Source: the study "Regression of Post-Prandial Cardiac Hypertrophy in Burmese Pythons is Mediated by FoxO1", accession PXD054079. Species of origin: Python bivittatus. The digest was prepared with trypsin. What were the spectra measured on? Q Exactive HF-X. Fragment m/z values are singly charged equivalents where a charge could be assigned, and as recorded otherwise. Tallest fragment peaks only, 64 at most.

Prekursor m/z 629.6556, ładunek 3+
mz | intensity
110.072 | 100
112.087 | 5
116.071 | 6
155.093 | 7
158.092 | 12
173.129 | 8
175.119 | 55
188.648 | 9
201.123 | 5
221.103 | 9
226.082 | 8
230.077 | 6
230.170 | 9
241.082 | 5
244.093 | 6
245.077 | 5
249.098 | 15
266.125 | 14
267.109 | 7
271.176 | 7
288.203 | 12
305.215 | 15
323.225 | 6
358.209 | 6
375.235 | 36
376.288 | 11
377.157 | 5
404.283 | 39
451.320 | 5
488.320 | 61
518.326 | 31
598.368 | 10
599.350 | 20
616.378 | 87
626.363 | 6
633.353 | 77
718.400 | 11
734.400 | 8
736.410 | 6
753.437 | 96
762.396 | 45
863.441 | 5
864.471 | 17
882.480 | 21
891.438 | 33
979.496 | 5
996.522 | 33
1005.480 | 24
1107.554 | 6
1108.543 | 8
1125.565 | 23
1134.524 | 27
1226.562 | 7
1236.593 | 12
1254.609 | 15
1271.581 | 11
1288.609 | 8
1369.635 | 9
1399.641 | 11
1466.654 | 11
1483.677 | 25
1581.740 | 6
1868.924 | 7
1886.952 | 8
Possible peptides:
- (+304.21)-VNDEENEHQLSLR: confident
Modified residues: a TMTpro tag on the N-terminus
Molecular formula: C72[13C]7H128N22[15N]2O29
Matched intensity: 92%
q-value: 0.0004
Organism: Python bivittatus
Observed mass: 1885.945 Da
Stretches of unproven order: none
Annotation:
175.119: y1
288.203: y2
375.235: y3
488.320: y4
616.378: y5
753.437: y6
882.480: y7
996.522: y8
1125.565: y9
1254.609: y10
1369.635: y11
1483.677: y12
404.283: b1
518.326: b2
633.353: b3
762.396: b4
891.438: b5
1005.480: b6
1134.524: b7
1271.581: b8
1399.641: b9
158.092: y1-NH3
271.176: y2-NH3
358.209: y3-NH3
598.368: y5-H2O
599.350: y5-NH3
736.410: y6-NH3
864.471: y7-H2O
979.496: y8-NH3
1107.554: y9-H2O
1108.543: y9-NH3
1236.593: y10-H2O
1466.654: y12-NH3
1581.740: b11-H2O
376.288: a1
734.400: a4
863.441: a5
1886.952: parent
173.129: int. LS-CO
201.123: int. LS
226.082: int. EN-H2O
230.077: int. ND
244.093: int. EN
245.077: int. DE
249.098: int. EH-H2O
266.125: int. HQ
267.109: int. EH
110.072: imm. H
112.087: imm. R-NH3
305.215: tag ion